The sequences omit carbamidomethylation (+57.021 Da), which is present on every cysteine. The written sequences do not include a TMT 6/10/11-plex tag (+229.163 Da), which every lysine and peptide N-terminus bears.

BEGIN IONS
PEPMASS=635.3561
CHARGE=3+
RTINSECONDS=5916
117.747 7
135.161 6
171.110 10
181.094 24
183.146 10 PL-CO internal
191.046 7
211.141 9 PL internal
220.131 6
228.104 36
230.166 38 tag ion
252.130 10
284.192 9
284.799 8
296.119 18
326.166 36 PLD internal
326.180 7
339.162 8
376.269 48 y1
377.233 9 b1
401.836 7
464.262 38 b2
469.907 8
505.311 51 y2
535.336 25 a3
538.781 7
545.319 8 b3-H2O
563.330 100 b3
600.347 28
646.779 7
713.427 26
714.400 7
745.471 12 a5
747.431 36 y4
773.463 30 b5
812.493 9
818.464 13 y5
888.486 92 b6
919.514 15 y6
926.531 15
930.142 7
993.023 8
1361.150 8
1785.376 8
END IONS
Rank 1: FSVPLDPTALEEK (confidence 99%)
PTMs: only the fixed ones
Formula: C82[13C]8H144N16[15N]2O26
Theoretical neutral mass: 1903.0708 Da
Backbone bonds with an ion: 10 of 12
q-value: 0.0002
Protein: Synaptotagmin-12 (Syt12, Q920N7)
Residues: 221-233
Protein's organism: Mus musculus
Measured neutral mass: 1903.046 Da
Residues whose order the peaks leave open: P4-L5, L10-E11

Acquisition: The sample was prepared from Mus musculus. Peptides were produced with trypsin as the protease. Instrument and fragmentation method: Orbitrap Exploris 240, HCD.